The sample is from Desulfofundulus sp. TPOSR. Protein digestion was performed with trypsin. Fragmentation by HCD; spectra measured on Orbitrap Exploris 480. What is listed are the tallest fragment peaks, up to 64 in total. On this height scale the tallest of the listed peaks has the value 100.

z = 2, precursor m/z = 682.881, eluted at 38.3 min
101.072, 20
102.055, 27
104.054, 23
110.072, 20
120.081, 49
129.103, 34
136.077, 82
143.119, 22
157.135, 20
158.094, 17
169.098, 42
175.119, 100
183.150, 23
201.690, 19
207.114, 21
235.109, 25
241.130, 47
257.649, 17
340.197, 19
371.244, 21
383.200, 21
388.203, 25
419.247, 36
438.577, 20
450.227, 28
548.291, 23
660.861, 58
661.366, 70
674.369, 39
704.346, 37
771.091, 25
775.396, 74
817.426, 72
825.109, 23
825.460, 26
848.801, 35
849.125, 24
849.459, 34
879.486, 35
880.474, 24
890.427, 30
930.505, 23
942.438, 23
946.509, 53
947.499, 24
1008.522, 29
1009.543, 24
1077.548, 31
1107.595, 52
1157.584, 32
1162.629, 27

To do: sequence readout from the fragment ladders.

The precursor's neutral mass is 1363.747 Da, given m/z 682.881 and charge 2+.

From a start of water plus a proton (19.018), the y ions read from the C-terminal end:
y1 175.119: +156.101 = R
y3 419.247: +244.128 = a gap consistent with F + P, or L/I + M
y4 548.291: +129.044 = E
y5 661.366: +113.075 = L/I
y7 879.486: +218.120 = a gap consistent with A + F
y8 1008.522: +129.036 = E
y9 1107.595: +99.073 = V
Spacing between the final y ion and MH+: 257.16 = a gap consistent with R + T

Beginning at a proton (1.007), read the b ions from the N-terminus:
b ion 946.509: +945.502 = a gap (residues unknown)
b ion 1077.548: +131.039 = M
Spacing between the final b ion and MH+ minus water: 269.20 = a gap consistent with L/I + R

From b 1077.548, y 175.119 and the neutral mass: 113.09 = L/I

These singly charged ions give only part of the sequence: [gap 257.16]VE[gap 218.120]LEMLR. Each L may be isoleucine.

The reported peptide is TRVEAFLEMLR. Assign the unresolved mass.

- TR: calculated 257.149, observed 257.16
- AF: calculated 218.106, observed 218.120
Peptide mass: 1363.728 Da (calculated).

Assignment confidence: 90%
Peaks accounted for:
y1: 175.119
y3: 419.247
y4: 548.291
y5: 661.366
y7: 879.486
y8: 1008.522
y9: 1107.595
b8: 946.509
b9: 1077.548
y1-NH3: 158.094
b2-NH3: 241.130
b3-NH3: 340.197
prec-NH3^2: 674.369
E immonium: 102.055
M immonium: 104.054
F immonium: 120.081